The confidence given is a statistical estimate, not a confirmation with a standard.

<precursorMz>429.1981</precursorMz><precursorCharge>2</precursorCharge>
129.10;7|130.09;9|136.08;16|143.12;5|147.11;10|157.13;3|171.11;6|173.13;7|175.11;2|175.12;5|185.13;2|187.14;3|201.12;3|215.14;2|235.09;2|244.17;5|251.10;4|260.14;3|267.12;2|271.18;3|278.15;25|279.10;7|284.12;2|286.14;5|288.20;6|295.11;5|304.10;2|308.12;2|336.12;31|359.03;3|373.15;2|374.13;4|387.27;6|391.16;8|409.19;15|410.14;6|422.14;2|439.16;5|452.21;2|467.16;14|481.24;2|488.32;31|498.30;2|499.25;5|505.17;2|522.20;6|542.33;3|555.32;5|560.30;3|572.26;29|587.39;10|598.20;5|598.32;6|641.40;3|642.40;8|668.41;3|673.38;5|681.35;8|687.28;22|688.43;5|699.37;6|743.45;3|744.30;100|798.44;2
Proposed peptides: {"LGDYMMK": "very high"}
Theoretical neutral mass: 856.3823 Da | Source protein: GTPase Era (era, P64084) | Position in protein: 71-77 | Protein's organism: Staphylococcus aureus | Neutral mass: 856.382 Da | Residues whose order the peaks leave open: none
Identified fragments: 129.10 [y1-18] | 130.09 [y1-17] | 136.08 [immonium Y] | 143.12 [a2] | 147.11 [y1] | 171.11 [b2] | 251.10 [internal DY-28] | 260.14 [y2-18] | 267.12 [internal YM-28] | 278.15 [y2] | 279.10 [internal DY] | 286.14 [b3] | 295.11 [internal YM] | 336.12 [internal GDY] | 409.19 [y3] | 410.14 [internal DYM] | 467.16 [internal GDYM] | 572.26 [y4] | 687.28 [y5] | 744.30 [y6]

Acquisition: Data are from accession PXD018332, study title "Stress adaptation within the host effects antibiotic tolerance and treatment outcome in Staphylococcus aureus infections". This sample is of Staphylococcus aureus origin. Sample details: extract: insoluble protein fraction, trypsin digest. enzyme=trypsin. Data acquired on Q Exactive.